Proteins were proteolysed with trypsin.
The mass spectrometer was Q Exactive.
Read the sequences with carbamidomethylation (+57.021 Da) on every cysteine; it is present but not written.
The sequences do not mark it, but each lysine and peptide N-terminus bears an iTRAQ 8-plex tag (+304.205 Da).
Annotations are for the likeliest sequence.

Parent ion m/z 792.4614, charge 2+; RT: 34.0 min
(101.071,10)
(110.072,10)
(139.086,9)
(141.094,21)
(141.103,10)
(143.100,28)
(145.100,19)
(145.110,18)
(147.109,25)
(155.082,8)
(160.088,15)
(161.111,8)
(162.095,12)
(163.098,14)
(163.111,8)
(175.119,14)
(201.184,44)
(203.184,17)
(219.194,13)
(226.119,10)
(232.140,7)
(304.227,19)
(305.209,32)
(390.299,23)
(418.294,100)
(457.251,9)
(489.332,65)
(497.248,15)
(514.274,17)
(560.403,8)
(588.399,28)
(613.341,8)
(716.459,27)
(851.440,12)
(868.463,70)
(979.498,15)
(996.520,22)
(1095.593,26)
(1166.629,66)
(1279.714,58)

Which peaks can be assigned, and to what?
175.119 (y1+ +R) | 232.140 (y2+ +G) | 457.251 (y4+ +PQ) | 514.274 (y5+ +G) | 613.341 (y6+ +V) | 868.463 (y9+ +PGT) | 996.520 (y10+ +Q) | 1095.593 (y11+ +V) | 1166.629 (y12+ +A) | 418.294 (b1+ +I) | 489.332 (b2+ +A) | 588.399 (b3+ +V) | 716.459 (b4+ +Q) | 497.248 (y5-NH3+) | 851.440 (y9-NH3+) | 979.498 (y10-NH3+) | 390.299 (a1+) | 560.403 (a3+) | 155.082 (internal PG) | 226.119 (internal QP) | 101.071 (Q immonium) | 305.209 (tag ion)

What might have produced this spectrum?
#1 IAVQPGTVGPQGR - very high, 99%